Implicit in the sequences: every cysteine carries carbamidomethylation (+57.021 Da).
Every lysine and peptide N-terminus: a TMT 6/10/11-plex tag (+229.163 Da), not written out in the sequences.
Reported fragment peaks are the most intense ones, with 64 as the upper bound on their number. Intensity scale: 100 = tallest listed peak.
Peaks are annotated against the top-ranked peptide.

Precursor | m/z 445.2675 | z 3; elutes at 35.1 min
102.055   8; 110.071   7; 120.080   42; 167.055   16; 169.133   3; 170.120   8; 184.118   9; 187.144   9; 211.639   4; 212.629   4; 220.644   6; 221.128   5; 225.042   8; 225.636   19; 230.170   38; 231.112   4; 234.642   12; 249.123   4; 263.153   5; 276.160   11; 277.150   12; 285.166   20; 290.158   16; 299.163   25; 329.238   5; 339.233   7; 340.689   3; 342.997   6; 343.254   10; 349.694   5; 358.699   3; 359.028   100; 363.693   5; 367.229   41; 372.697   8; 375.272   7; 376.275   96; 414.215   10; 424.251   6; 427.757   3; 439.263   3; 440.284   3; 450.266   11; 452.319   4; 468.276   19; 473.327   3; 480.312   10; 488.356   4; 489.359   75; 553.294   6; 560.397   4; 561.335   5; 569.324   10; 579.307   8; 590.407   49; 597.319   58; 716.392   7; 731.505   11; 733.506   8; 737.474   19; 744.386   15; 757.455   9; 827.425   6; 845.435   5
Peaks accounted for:
ion	m/z
y1 +K	376.28
y2 +L	489.36
y3 +T	590.41
y4 +F	737.47
b1 +H	367.23
b1++	184.12
b2 +T	468.28
b2++	234.64
b3 +E	597.32
b3++	299.16
b4 +F	744.39
b4++	372.70
b5 +T	845.44
b2-H2O	450.27
b2-H2O++	225.64
b3-H2O	579.31
b3-H2O++	290.16
b4-H2O++	363.69
b5-H2O	827.43
b5-H2O++	414.22
a1	339.23
a2	440.28
a3	569.32
a4	716.39
precursor-H2O+++	439.26
int FT-CO	221.13
int FT-H2O	231.11
int FT	249.12
E immonium	102.06
H immonium	110.07
F immonium	120.08
cleaved tag	230.17
Putative peptide: HTEFTLK (98%)
Calculated mass: 1332.7807 Da; Explained intensity: 67%; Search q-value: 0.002; Precursor neutral mass: 1332.781 Da; Peptide ends: one end was not made by the enzyme; Residues whose order the peaks leave open: none

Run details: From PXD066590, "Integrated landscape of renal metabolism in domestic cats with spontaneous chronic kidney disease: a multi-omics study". The specimen is from Felis catus. Sample conditions: material: kidney medulla. The proteins had been digested by trypsin. The spectra were recorded on Orbitrap Fusion Lumos.